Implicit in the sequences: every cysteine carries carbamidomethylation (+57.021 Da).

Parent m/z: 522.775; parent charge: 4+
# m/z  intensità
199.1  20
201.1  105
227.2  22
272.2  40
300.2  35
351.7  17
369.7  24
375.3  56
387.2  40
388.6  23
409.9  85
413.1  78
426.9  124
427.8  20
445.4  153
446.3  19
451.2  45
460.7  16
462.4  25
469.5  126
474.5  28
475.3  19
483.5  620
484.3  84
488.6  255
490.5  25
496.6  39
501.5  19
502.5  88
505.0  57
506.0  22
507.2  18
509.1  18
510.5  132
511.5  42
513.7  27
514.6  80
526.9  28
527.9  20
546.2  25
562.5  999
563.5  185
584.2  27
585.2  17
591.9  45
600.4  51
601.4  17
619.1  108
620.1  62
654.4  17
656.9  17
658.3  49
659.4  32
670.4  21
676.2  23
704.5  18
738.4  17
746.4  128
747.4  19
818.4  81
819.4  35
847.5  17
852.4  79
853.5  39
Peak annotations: 562.5 (y9++), 619.1 (y10++), 502.5 (y13+++), 584.2 (b5), 852.4 (b8), 426.9 (b8++), 483.5 (b9++), 600.4 (b11++), 853.5 (b8 isotope)
Interpretation: IHFGEPGNIAYLRPNFSR
How sure: secure
Modified residues: none | Molecular formula: C96H142N28O25 | Calculated monoisotopic mass: 2087.0701 Da | Backbone bonds with an ion: 4 of 17 | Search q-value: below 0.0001 | Observed mass: 2087.071 Da | Order not shown by the fragments: I1-E5, P6-N8, A10-Y11, L12-R18

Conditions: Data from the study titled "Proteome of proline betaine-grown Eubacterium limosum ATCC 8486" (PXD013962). The sample originates from Eubacterium limosum. Experimental condition: strain: ATCC 8486; material: cells; medium: defined medium with 50 mM proline betaine; treatment: growth substrate proline betaine. The peptides result from digestion with trypsin. Run on Orbitrap Fusion. Fragment masses are of low resolution, good to about 0.5 m/z.